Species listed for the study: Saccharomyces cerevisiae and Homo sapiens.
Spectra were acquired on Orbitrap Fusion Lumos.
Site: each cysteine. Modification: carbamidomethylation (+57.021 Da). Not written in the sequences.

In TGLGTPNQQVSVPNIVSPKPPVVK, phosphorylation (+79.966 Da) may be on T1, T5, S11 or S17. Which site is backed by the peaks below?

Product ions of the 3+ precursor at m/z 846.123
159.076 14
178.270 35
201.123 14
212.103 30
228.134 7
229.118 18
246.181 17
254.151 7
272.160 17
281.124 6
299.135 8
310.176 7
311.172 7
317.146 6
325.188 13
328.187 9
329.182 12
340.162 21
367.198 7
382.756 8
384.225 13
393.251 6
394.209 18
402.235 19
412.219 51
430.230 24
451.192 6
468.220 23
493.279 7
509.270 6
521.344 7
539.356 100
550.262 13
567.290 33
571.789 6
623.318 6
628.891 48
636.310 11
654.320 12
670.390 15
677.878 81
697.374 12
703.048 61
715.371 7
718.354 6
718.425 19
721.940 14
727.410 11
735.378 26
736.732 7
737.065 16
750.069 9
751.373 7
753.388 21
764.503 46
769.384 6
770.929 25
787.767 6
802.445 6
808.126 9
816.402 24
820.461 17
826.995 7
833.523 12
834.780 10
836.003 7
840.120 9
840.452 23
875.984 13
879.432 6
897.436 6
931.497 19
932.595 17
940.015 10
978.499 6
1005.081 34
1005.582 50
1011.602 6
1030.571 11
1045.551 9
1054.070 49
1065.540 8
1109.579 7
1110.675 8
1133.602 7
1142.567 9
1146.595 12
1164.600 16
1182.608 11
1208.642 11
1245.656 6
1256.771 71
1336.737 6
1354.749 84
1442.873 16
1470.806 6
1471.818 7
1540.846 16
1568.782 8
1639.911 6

Checked against y12^2+ at 677.878, y8 at 931.497 and y12 at 1354.749: S17 fits, no fit for S11. A fit to y12^2+ at 677.878, y19^2+ at 1054.070 and y12 at 1354.749 is obtained with S17 and not with T5. Take y12^2+ at 677.878, y19^2+ at 1054.070 and y12 at 1354.749: this evidence fits S17 and not T1. The modification sits at S17, so the peptide is TGLGTPNQQVSVPNIVS[Phospho]PKPPVVK.

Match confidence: 0.99
Fragment assignments:
y5	539.356
y12	1354.749
y12^2+	677.878
y12-H3PO4	1256.771
b5-H2O	412.219
y19-H3PO4^2+ isotope	1005.582
y19^2+	1054.070
y12-H3PO4^2+	628.891
y7	764.503
y19-H3PO4^2+	1005.081
int PNQQV	567.290
int PN	212.103
y14^2+	770.929
b5	430.230
int PNQQ	468.220
prec-NH3^3+	840.452
int PNQ	340.162
a5	402.235
y8	931.497
y9-H3PO4	932.595
y15^2+	820.461
y2	246.181
b3	272.160
b12-H2O	1164.600
y14	1540.846
y14-H3PO4	1442.873
b2	159.076
y14-H3PO4^2+	721.940
y16-NH3^2+	875.984
int PNI	325.188
b4	329.182
y8-H3PO4	833.523
int PNQQVS	654.320
b12	1182.608
y9	1030.571
y13^2+	727.410
y17-NH3^2+	940.015
prec-H2O^3+	840.120
y19-NH3^2+	1045.551
b11-H2O	1065.540
y7^2+	382.756
b8-H2O	751.373
b4-H2O	311.172
int QV	228.134
b3-H2O	254.151
y15	1639.911
int PPVV	393.251
b9	897.436
b10-H2O	978.499
y12-H2O	1336.737
b7-H2O	623.318
b8	769.384
b6-H2O	509.270
b9-H2O	879.432